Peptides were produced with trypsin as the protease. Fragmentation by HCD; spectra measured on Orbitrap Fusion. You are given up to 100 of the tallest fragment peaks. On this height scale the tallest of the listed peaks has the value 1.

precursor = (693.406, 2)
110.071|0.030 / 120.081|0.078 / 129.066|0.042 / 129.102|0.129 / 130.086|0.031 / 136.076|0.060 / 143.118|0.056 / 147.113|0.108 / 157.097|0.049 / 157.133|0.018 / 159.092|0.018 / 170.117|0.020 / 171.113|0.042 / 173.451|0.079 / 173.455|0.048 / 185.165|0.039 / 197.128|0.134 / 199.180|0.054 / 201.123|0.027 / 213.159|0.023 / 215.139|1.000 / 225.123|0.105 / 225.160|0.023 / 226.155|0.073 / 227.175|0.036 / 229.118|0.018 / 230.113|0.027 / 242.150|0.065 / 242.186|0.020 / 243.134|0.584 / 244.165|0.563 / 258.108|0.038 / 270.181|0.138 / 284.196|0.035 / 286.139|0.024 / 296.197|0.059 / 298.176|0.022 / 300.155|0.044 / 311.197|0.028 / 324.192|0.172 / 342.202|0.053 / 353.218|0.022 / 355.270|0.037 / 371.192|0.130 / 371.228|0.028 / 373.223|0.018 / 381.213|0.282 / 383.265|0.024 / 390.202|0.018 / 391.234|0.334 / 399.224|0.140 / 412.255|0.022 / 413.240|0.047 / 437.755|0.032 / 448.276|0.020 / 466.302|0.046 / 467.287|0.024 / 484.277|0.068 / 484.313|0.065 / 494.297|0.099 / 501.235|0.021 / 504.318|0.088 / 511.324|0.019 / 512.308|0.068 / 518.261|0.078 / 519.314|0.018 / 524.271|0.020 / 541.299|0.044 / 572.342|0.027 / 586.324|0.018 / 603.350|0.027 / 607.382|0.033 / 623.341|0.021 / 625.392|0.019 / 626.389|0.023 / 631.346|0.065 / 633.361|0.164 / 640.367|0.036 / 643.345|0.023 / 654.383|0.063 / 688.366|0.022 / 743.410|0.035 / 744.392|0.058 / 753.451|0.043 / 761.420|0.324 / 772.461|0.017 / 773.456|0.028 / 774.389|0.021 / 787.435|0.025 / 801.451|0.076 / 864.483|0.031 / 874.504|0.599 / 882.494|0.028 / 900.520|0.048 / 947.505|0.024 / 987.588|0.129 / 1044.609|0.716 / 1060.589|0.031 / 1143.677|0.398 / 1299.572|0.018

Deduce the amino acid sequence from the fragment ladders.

The precursor's neutral mass is 1384.797 Da, given m/z 693.406 and charge 2+.

From a start of water plus a proton (19.018), the y ions read from the C-terminal end:
y1 147.113: +128.095 = K
y2 244.165: +97.052 = P
y3 391.234: +147.069 = F
y4 504.318: +113.084 = L/I
y5 633.361: +129.043 = E
y6 761.420: +128.059 = Q
y7 874.504: +113.084 = L/I
y8 987.588: +113.084 = L/I
y9 1044.609: +57.021 = G
y10 1143.677: +99.068 = V
From the last y ion to the intact peptide (MH+): 242.13 = a gap, perhaps E + L/I, or K + N

b series, N-terminal residue first, counted from a proton (1.007):
b2 243.134: +242.127 = a gap, perhaps E + L/I, or K + N
b3 342.202: +99.068 = V
b4 399.224: +57.022 = G
b5 512.308: +113.084 = L/I
b6 625.392: +113.084 = L/I
b7 753.451: +128.059 = Q
b8 882.494: +129.043 = E

These singly charged ions give only part of the sequence: (242.127 Da)VGLLQELFPK. L = Leu or Ile.

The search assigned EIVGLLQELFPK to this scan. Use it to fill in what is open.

Gap 242.127 -> EI (242.127)
The peptide's calculated mass is 1384.797 Da.

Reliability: very strong, 99%
Labelled peaks: 120.081 -> Imm-F, 129.102 -> y1-H2O, 130.086 -> y1-NH3, 143.118 -> int GL-CO, 147.113 -> y1, 157.097 -> int VG, 171.113 -> int GL, 185.165 -> int IV-CO, 199.180 -> int LL-CO, 213.159 -> int IV, 215.139 -> a2, 225.123 -> b2-H2O, 226.155 -> y2-H2O, 227.175 -> int LL, 230.113 -> int QE-CO, 242.150 -> int LQ, 243.134 -> b2, 244.165 -> y2, 258.108 -> int QE, 270.181 -> int IVG, 284.196 -> int GLL, 324.192 -> b3-H2O, 342.202 -> b3, 371.192 -> int LQE, 371.228 -> a4, 373.223 -> y3-H2O, 381.213 -> y6^2, 383.265 -> int IVGL, 390.202 -> int ELF, 391.234 -> y3, 399.224 -> b4, 412.255 -> int GLLQ, 437.755 -> y7^2, 484.277 -> int LLQE, 484.313 -> a5, 494.297 -> y8^2, 504.318 -> y4, 512.308 -> b5, 518.261 -> int QELF, 572.342 -> y10^2, 607.382 -> b6-H2O, 625.392 -> b6, 633.361 -> y5, 743.410 -> y6-H2O, 744.392 -> y6-NH3, 753.451 -> b7, 761.420 -> y6, 864.483 -> b8-H2O, 874.504 -> y7, 882.494 -> b8, 987.588 -> y8, 1044.609 -> y9, 1143.677 -> y10